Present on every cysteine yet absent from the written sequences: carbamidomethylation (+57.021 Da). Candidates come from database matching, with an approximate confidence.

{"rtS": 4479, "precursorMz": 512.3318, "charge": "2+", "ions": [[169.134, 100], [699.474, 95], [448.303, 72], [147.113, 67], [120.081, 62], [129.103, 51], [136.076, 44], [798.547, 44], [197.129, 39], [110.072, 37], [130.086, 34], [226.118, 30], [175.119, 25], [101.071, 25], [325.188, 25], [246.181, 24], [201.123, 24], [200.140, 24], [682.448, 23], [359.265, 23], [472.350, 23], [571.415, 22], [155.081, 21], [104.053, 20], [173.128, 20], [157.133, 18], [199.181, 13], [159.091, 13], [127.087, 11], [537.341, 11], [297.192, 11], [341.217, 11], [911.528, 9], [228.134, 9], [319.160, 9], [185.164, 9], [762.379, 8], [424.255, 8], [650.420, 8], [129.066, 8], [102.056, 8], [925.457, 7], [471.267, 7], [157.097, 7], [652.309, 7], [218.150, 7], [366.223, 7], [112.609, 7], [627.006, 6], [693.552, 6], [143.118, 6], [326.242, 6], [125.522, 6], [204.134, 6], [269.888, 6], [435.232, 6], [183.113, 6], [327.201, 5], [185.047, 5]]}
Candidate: AGPVQVLIVK
Certainty: 99%
Runners-up: nothing close
Modified residues: none; Chemical formula: C48H86N12O12; Error: +0.2 ppm; Explained intensity: 67%; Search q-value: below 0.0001; From protein: Atlastin-1 (ATL1, Q8WXF7); Residues: 32-41; Organism: Homo sapiens; Precursor neutral mass: 1022.649 Da; Order taken from the database: A1-G2
Fragment annotation: 169.13 (internal PV-CO); 699.47 (y6); 448.30 (y8++); 147.11 (y1); 129.10 (y1-H2O); 798.55 (y7); 197.13 (internal PV); 130.09 (y1-NH3); 226.12 (b3); 101.07 (a2); 325.19 (b4); 246.18 (y2); 200.14 (internal VQ-CO); 682.45 (y6-NH3); 359.27 (y3); 472.35 (y4); 571.42 (y5); 155.08 (internal GP); 127.09 (internal GP-CO); 537.34 (internal PVQVL); 297.19 (a4); 341.22 (internal QVL); 228.13 (internal VQ); 424.26 (internal PVQV); 650.42 (internal PVQVLI); 129.07 (b2); 326.24 (internal VLI); 435.23 (b5-H2O); 327.20 (internal VQV)

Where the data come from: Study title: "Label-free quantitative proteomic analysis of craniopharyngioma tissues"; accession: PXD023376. The specimen is from Homo sapiens. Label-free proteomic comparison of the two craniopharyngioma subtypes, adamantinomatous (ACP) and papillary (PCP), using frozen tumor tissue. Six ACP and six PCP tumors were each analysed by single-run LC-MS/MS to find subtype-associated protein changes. Experimental condition: material: tumor tissue; clinical group: papillary craniopharyngioma. The proteins were cleaved with trypsin. Instrument: Q Exactive Plus, HCD.